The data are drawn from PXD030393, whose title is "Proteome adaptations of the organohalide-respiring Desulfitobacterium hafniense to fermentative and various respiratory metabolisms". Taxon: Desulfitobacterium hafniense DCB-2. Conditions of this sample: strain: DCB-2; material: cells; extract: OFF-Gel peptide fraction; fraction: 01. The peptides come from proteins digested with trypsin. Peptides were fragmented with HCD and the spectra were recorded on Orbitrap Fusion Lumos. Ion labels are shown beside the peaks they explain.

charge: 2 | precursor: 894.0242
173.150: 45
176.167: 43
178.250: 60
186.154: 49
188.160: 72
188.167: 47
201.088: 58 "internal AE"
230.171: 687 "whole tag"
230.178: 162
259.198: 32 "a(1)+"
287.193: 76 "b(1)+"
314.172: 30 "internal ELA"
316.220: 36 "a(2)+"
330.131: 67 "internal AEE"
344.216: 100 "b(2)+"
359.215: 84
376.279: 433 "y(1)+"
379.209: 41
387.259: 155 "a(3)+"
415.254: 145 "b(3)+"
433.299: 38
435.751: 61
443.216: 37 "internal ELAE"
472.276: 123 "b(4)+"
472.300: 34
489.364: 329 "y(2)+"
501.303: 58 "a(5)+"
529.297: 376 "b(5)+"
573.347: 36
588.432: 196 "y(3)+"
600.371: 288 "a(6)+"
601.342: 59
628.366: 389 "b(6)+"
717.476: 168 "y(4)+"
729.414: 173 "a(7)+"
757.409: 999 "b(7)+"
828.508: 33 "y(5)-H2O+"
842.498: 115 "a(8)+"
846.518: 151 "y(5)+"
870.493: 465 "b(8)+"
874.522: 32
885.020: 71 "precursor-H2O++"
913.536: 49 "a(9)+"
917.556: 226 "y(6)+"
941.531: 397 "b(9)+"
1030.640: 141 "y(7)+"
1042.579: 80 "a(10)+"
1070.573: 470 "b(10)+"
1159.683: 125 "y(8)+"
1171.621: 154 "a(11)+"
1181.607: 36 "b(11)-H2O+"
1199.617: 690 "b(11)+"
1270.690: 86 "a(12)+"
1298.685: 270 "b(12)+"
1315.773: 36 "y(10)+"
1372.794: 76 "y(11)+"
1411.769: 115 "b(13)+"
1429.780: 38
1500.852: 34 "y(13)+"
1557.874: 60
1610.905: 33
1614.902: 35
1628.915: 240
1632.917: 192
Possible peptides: {"[+229.1629]-GGAGGVELAEEVLK[+229.1629]": "very high"}
Modifications: a TMT 6/10/11-plex tag on the N-terminus and a TMT 6/10/11-plex tag on K14
Calculated monoisotopic mass: 1786.0242 Da
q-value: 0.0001
Protein match: Formate--tetrahydrofolate ligase 2 (fhs2, Q24ZZ8)
Location: 415-428
Taxon: Desulfitobacterium hafniense
Neutral mass: 1786.034 Da
Residues the ladder does not order: none